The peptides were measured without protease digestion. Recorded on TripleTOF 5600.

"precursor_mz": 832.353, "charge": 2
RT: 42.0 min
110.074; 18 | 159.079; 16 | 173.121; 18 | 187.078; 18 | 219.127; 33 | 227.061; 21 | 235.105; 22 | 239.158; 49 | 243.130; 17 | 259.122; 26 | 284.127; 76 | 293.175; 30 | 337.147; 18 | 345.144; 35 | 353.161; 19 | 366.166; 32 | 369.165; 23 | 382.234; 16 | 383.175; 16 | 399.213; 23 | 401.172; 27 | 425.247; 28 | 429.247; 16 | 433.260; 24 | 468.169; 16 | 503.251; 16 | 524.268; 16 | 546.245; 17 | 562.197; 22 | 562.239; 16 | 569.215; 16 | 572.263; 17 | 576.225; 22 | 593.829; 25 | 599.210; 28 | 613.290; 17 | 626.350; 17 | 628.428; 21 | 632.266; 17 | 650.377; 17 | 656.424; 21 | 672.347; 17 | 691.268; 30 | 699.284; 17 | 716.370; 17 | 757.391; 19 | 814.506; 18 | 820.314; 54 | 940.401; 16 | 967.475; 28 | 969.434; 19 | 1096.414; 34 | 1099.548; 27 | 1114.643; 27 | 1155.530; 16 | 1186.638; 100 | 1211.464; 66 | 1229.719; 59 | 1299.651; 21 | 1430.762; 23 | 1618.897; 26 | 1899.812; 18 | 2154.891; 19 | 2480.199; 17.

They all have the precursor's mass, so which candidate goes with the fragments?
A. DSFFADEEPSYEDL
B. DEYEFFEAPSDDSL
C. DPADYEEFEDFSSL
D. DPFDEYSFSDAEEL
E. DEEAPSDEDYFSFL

C.

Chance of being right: 90%
Assignments:
  219.127 y2
  284.127 b3
  562.197 b5
  691.268 b6
  820.314 b7
  1096.414 b9
  1211.464 b10